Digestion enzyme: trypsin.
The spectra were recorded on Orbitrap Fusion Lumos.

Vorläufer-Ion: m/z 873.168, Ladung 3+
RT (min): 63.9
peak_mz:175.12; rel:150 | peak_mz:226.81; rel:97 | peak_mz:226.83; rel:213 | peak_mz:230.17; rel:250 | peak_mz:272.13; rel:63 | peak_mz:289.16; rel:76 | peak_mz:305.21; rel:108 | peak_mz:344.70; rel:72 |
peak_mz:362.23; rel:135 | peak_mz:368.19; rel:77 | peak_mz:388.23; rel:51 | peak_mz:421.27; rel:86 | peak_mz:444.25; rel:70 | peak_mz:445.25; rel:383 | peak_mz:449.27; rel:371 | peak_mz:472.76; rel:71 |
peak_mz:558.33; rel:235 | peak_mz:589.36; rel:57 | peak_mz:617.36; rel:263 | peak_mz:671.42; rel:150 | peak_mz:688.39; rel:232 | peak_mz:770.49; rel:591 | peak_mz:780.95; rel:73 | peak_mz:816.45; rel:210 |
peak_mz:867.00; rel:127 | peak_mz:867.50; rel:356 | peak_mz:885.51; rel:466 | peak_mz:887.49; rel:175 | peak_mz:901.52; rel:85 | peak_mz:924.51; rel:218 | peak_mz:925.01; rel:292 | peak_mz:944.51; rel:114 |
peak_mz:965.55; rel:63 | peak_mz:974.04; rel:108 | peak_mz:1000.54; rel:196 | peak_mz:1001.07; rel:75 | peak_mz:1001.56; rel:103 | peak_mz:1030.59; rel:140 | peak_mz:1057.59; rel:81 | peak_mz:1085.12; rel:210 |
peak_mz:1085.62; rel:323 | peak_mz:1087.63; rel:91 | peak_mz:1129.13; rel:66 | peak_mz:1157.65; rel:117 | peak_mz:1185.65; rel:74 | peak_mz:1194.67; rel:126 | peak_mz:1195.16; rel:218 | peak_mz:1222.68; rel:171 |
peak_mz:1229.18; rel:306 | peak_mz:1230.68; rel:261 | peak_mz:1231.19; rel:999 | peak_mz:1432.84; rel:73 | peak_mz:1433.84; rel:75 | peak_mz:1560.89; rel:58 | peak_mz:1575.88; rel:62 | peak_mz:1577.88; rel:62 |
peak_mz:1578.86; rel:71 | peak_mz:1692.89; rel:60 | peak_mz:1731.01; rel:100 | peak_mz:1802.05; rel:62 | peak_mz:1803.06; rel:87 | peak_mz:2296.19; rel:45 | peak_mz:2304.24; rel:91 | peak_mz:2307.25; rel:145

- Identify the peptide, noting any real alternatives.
  (tmtpro)-GSPAAQAGLQK(tmtpro)DDVIIGVNR - firm, 99%

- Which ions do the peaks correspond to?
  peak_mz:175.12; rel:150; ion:y1 | peak_mz:226.81; rel:97; ion:? | peak_mz:226.83; rel:213; ion:? | peak_mz:230.17; rel:250; ion:? | peak_mz:272.13; rel:63; ion:y2-NH3 | peak_mz:289.16; rel:76; ion:y2 | peak_mz:305.21; rel:108; ion:whole tag | peak_mz:344.70; rel:72; ion:? |
peak_mz:362.23; rel:135; ion:b1 | peak_mz:368.19; rel:77; ion:internal PAAQ | peak_mz:388.23; rel:51; ion:y3 | peak_mz:421.27; rel:86; ion:a2 | peak_mz:444.25; rel:70; ion:? | peak_mz:445.25; rel:383; ion:y4 | peak_mz:449.27; rel:371; ion:b2 | peak_mz:472.76; rel:71; ion:? |
peak_mz:558.33; rel:235; ion:y5 | peak_mz:589.36; rel:57; ion:a4 | peak_mz:617.36; rel:263; ion:b4 | peak_mz:671.42; rel:150; ion:y6 | peak_mz:688.39; rel:232; ion:b5 | peak_mz:770.49; rel:591; ion:y7 | peak_mz:780.95; rel:73; ion:y11++ | peak_mz:816.45; rel:210; ion:b6 |
peak_mz:867.00; rel:127; ion:b12++ | peak_mz:867.50; rel:356; ion:prec-NH3+++ | peak_mz:885.51; rel:466; ion:y8 | peak_mz:887.49; rel:175; ion:b7 | peak_mz:901.52; rel:85; ion:y14++ | peak_mz:924.51; rel:218; ion:b13++ | peak_mz:925.01; rel:292; ion:b13++ 13C | peak_mz:944.51; rel:114; ion:b8 |
peak_mz:965.55; rel:63; ion:y15++ | peak_mz:974.04; rel:108; ion:b14++ | peak_mz:1000.54; rel:196; ion:y9 | peak_mz:1001.07; rel:75; ion:y16++ | peak_mz:1001.56; rel:103; ion:y16++ 13C | peak_mz:1030.59; rel:140; ion:b15++ | peak_mz:1057.59; rel:81; ion:b9 | peak_mz:1085.12; rel:210; ion:y18++ |
peak_mz:1085.62; rel:323; ion:y18++ 13C | peak_mz:1087.63; rel:91; ion:? | peak_mz:1129.13; rel:66; ion:? | peak_mz:1157.65; rel:117; ion:a10 | peak_mz:1185.65; rel:74; ion:b10 | peak_mz:1194.67; rel:126; ion:? | peak_mz:1195.16; rel:218; ion:? | peak_mz:1222.68; rel:171; ion:? |
peak_mz:1229.18; rel:306; ion:? | peak_mz:1230.68; rel:261; ion:? | peak_mz:1231.19; rel:999; ion:? | peak_mz:1432.84; rel:73; ion:y10 | peak_mz:1433.84; rel:75; ion:y10 13C | peak_mz:1560.89; rel:58; ion:y11 | peak_mz:1575.88; rel:62; ion:? | peak_mz:1577.88; rel:62; ion:? |
peak_mz:1578.86; rel:71; ion:? | peak_mz:1692.89; rel:60; ion:? | peak_mz:1731.01; rel:100; ion:y13 | peak_mz:1802.05; rel:62; ion:y14 | peak_mz:1803.06; rel:87; ion:y14 13C | peak_mz:2296.19; rel:45; ion:? | peak_mz:2304.24; rel:91; ion:? | peak_mz:2307.25; rel:145; ion:?

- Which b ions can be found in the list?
  b1, b2, b4, b5, b6, b7, b8, b9, b10, b12, b13, b14 and b15.

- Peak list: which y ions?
  y1, y2, y3, y4, y5, y6, y7, y8, y9, y10, y11, y13, y14, y15, y16 and y18.